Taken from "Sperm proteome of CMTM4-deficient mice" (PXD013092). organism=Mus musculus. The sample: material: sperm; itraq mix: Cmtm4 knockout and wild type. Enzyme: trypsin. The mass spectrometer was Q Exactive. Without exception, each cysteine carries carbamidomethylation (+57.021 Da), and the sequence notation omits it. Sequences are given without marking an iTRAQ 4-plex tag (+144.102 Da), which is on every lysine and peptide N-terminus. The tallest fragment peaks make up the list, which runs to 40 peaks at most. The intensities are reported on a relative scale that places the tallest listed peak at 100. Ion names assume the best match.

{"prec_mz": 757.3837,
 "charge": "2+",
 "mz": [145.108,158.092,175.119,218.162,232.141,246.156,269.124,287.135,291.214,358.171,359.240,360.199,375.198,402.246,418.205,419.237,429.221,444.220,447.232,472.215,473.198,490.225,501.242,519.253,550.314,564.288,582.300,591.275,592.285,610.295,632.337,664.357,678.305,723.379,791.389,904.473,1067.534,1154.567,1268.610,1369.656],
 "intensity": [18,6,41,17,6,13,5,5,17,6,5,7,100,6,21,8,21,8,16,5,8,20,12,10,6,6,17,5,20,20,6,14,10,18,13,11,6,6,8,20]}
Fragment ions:
145.11 tag ion
158.09 y1-NH3
175.12 y1
218.16 a1
246.16 b1
287.14 y2-NH3
358.17 y3-NH3
360.20 b2
375.20 y3
419.24 a3
429.22 b3-H2O
447.23 b3
472.22 y4-H2O
473.20 y4-NH3
490.23 y4
582.30 a4
591.28 y5
592.29 b4-H2O
610.30 b4
678.31 y6
723.38 b5
791.39 y7
904.47 y8
1067.53 y9
1154.57 y10
1268.61 y11
Call: TNSYLLSTN(+0.98)AER
Confidence: confident, 99%
Formula: C61[13C]3H104N17[15N]O24
Monoisotopic mass: 1512.7542 Da
Share of listed intensity explained: 75%
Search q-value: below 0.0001
Protein match: Tektin-2 (Tekt2, Q922G7)
Location: 19-30
Organism: Mus musculus
Observed mass: 1512.753 Da